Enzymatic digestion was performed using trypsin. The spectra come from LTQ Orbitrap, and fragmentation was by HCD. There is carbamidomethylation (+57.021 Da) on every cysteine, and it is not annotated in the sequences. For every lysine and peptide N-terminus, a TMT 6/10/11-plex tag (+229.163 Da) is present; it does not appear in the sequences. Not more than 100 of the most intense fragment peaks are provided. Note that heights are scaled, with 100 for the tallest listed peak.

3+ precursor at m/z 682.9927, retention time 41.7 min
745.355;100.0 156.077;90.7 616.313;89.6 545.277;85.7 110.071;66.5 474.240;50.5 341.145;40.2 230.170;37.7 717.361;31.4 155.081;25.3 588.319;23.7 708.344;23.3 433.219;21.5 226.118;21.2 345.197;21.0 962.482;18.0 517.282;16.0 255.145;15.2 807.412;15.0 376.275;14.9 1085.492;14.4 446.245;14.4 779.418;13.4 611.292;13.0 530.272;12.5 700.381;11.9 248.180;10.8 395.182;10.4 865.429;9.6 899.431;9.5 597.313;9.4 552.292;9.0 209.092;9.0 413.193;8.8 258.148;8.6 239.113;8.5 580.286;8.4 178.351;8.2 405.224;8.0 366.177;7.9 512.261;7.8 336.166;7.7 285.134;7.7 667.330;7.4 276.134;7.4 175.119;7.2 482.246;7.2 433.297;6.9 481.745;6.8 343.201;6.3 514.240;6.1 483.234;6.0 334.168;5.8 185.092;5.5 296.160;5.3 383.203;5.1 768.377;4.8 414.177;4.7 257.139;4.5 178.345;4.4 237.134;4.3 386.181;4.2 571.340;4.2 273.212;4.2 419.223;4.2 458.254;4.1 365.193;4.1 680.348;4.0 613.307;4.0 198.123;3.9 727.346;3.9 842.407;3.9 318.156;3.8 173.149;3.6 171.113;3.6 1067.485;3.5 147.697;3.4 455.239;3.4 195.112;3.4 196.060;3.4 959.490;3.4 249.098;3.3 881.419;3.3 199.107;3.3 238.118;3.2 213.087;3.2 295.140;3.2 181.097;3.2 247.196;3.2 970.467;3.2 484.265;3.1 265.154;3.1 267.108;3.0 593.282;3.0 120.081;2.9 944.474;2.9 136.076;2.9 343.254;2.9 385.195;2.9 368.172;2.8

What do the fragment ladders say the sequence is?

For the precursor at m/z 682.9927 in charge state 3+, the neutral mass is 2045.956 Da.

The y ladder begins at 19.018 (water plus a proton) and is read from the C-terminus:
y1 156.077: +137.059 = H
y2 255.145: +99.068 = V
y3 383.203: +128.058 = Q
y4 530.272: +147.069 = F
y5 667.330: +137.058 = H
y6 768.377: +101.047 = T
y7 865.429: +97.052 = P
y8 962.482: +97.053 = P
Last y ion to MH+: 1084.48 = a stretch that the mass alone does not identify

b ions, from the N-terminus, starting at a proton (1.007):
b1 345.197: +344.190 = D with the terminal +229.16
b2 474.240: +129.043 = E
b3 545.277: +71.037 = A
b4 616.313: +71.036 = A
b5 745.355: +129.042 = E
b6 842.407: +97.052 = P
b7 899.431: +57.024 = G
b8 970.467: +71.036 = A
b9 1085.492: +115.025 = D

Match = DEAAEPGADPPTHFQVH, mass (calc.) = 2045.965 Da.

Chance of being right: 99%
Fragment ions:
b5 745.355
y1 156.077
b4 616.313
b3 545.277
H immonium 110.071
b2 474.240
PGAD internal 341.145
whole tag 230.170
a5 717.361
PG internal 155.081
a4 588.319
PPTHFQ internal 708.344
y7(2+) 433.219
PGA internal 226.118
b1 345.197
y8 962.482
a3 517.282
y2 255.145
b9 1085.492
a2 446.245
PTHFQ internal 611.292
y4 530.272
y7 865.429
b7 899.431
HFQ internal 413.193
TH internal 239.113
PPTHF internal 580.286
y3-NH3 366.177
y4-H2O 512.261
PTH internal 336.166
HF internal 285.134
y5 667.330
FQ internal 276.134
y8(2+) M+1 482.246
y8(2+) 481.745
THFQ internal 514.240
PTHF internal 483.234
y5(2+) 334.168
DP-CO internal 185.092
PPT internal 296.160
y3 383.203
y6 768.377
HF-CO internal 257.139
y2-H2O 237.134
THF internal 386.181
y3-H2O 365.193
b5-H2O 727.346
b6 842.407
PTH-H2O internal 318.156
PT-CO internal 171.113
b9-H2O 1067.485
PP internal 195.112
b7-H2O 881.419
PT internal 199.107
DP internal 213.087
PT-H2O internal 181.097
b8 970.467
F immonium 120.081
y8-H2O 944.474
THF-H2O internal 368.172